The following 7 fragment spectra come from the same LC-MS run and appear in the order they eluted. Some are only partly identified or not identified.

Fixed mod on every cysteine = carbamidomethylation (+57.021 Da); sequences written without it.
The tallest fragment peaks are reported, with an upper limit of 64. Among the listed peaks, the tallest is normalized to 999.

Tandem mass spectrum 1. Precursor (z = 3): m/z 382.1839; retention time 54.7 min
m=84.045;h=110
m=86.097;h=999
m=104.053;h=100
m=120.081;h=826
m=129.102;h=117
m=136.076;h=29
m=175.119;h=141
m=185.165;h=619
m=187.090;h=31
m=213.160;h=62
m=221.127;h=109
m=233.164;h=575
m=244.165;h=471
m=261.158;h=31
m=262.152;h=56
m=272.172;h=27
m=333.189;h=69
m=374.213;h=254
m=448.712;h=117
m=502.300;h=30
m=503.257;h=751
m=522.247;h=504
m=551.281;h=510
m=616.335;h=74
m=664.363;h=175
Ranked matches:
#1 TFRYDEASR (prob. 99%)
Mods: none
Molecular formula: C49H73N15O17
Stretches of unproven order: R3-E6
Peaks accounted for:
84.045 imm E-H2O
120.081 imm F
136.076 imm Y
175.119 y(1)
221.127 a(2)
262.152 y(2)
333.189 y(3)
448.712 y(7)++
522.247 y(8)++

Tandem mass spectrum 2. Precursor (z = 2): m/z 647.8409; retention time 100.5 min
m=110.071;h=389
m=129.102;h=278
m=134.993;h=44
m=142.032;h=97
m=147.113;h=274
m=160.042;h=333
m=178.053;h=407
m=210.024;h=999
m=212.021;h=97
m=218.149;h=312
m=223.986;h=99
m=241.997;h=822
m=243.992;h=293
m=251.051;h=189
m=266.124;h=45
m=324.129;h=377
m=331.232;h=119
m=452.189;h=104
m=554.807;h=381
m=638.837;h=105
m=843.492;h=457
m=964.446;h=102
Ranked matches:
#1 ADHQGGLDGILAK (prob. 99%)
Mods: none
Molecular formula: C55H91N17O19
Stretches of unproven order: A1-D2, G5-I10
Peaks accounted for:
110.071 imm H
129.102 y(1)-H2O
147.113 y(1)
218.149 y(2)
266.124 internal-HQ
324.129 b(3)
331.232 y(3)
452.189 b(4)
554.807 y(11)++
638.837 parent-H2O++
843.492 y(9)
964.446 b(10)

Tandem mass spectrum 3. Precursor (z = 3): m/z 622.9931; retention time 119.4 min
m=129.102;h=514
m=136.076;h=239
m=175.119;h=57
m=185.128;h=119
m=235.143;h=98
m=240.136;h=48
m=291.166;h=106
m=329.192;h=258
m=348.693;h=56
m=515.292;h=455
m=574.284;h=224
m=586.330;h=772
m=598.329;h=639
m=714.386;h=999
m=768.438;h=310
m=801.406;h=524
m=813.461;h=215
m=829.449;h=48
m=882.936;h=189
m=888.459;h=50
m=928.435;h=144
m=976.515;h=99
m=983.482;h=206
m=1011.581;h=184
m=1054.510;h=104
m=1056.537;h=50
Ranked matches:
#1 LAANPAASSAEAVQASVGPR (prob. 90%)
Mods: none
Molecular formula: C78H131N25O28
Stretches of unproven order: L1-A2, A3-E11, S16-V17, G18-P19
Peaks accounted for:
175.119 y(1)
185.128 b(2)
240.136 internal-PAA
329.192 y(3)
348.693 y(7)-H2O++
515.292 y(5)
586.330 y(6)
714.386 y(7)
813.461 y(8)
983.482 b(11)
1054.510 b(12)

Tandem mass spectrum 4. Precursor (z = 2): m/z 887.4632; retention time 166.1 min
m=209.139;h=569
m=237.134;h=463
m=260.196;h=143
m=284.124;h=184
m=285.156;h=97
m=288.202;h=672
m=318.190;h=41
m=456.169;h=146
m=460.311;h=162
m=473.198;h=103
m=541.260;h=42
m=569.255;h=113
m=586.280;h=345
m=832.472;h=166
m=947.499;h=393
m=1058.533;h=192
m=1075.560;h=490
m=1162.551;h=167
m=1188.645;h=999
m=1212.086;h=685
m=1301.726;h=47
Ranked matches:
#1 DSVGNILQDGDTVTVIK (prob. 90%)
Mods: none
Molecular formula: C75H128N20O29
Stretches of unproven order: D1-N5, G10-V13, T14-V15, I16-K17
Peaks accounted for:
260.196 y(2)
284.124 b(3)-H2O
285.156 internal-GNI
456.169 b(5)-NH3
460.311 y(4)
473.198 b(5)
569.255 b(6)-NH3
586.280 b(6)
832.472 y(8)
947.499 y(9)
1058.533 y(10)-NH3
1075.560 y(10)
1188.645 y(11)
1301.726 y(12)

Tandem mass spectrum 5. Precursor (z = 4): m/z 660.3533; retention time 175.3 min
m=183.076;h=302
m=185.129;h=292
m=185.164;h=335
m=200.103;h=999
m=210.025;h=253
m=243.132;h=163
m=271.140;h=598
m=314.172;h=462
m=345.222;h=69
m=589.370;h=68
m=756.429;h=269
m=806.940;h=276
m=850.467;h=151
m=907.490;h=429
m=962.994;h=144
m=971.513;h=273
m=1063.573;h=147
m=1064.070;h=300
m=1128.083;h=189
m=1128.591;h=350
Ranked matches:
#1 AQAIEALQNSPLRWDQLDSLKNK (prob. 90%)
Mods: none
Molecular formula: C115H188N34O37
Stretches of unproven order: A1-Q2, A6-L7, P11-D18, S19-K23
Peaks accounted for:
183.076 b(2)-NH3
185.129 internal-AI
200.103 b(2)
243.132 internal-IE
271.140 b(3)
314.172 internal-AIE
589.370 y(5)
806.940 y(13)++
850.467 y(14)++
907.490 y(15)++
962.994 y(16)-NH3++
971.513 y(16)++
1063.573 y(18)++
1064.070 y(18)++ isotope
1128.083 y(19)++
1128.591 y(19)++ isotope

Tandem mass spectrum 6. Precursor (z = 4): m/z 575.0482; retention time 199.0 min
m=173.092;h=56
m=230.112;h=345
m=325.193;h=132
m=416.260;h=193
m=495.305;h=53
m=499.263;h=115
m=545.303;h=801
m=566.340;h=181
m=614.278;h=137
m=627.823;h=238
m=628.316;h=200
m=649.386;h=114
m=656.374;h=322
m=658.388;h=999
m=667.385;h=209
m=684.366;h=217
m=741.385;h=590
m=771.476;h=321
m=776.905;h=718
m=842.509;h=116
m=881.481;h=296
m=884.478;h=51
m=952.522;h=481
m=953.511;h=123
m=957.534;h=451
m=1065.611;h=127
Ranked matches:
#1 TQTAETLANIDRLLEEAGSHK (prob. 90%)
Mods: none
Molecular formula: C96H161N29O36
Stretches of unproven order: T1-Q2, T3-L7, D11-E16, A17-K21
Peaks accounted for:
230.112 b(2)
499.263 y(5)
614.278 b(6)-H2O
627.823 y(11)++
684.366 y(12)++
741.385 y(13)++
776.905 y(14)++

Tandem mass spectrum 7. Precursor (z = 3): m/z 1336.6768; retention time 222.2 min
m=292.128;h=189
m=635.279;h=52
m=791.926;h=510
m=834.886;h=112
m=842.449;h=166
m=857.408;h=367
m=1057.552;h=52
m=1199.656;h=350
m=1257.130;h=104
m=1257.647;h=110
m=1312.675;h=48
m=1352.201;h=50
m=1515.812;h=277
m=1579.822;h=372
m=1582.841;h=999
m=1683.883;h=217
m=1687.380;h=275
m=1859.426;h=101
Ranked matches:
#1 YQTNQSQGASQLYQALIETSLTPTGQPDATKVAELAGK (prob. 60%)
Peaks accounted for:
292.128 b(2)
635.279 b(5)
791.926 y(16)++
842.449 y(17)++
1057.552 y(21)++
1199.656 y(12)
1515.812 y(29)++
1579.822 y(31)++
1582.841 y(16)
1683.883 y(17)
1687.380 y(33)++

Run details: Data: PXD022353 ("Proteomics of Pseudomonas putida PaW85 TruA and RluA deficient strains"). Organism: Pseudomonas putida KT2440. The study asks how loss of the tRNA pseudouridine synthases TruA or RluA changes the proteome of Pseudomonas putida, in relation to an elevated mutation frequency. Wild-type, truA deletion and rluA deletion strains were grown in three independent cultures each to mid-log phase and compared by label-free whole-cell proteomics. Recorded for this sample: strain: PaW85 (KT2440 isogenic); material: whole cells; genotype: wild type; medium: M9 glucose + casamino acids; time: mid-log phase. The protease here was trypsin. Instrument for these spectra: LTQ Orbitrap XL.